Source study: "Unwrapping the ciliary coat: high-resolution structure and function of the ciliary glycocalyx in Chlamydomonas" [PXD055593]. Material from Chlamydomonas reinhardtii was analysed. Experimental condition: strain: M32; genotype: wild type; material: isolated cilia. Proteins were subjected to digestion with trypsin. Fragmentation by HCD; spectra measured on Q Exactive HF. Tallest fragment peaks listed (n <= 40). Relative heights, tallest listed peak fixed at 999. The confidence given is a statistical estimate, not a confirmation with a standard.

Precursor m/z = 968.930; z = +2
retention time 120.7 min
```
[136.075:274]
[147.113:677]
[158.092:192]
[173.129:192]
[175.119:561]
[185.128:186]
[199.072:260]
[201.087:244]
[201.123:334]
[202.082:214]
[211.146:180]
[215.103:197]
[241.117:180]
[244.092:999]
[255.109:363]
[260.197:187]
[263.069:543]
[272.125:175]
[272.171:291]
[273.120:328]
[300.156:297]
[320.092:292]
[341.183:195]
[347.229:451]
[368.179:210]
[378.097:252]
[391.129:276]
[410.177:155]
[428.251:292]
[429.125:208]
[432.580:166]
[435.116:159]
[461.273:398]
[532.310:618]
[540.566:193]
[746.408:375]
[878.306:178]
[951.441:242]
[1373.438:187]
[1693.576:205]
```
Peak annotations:
  147.113 y1
  244.092 b3
  255.109 int. ANS-H2O
  260.197 y2
  272.125 int. AAE
  273.120 int. ANS
  300.156 int. AID
  320.092 int. GDM[Oxidation]
  347.229 y3
  378.097 int. DM[Oxidation]D
  391.129 b4
  435.116 int. GDM[Oxidation]D
  461.273 y4
  532.310 y5
  746.408 y7
Top hit: AGDM[Oxidation]DDDAAEAIDVANSLK (90%)
Calculated mass: 1935.8368 Da; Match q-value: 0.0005; Protein's organism: Chlamydomonas reinhardtii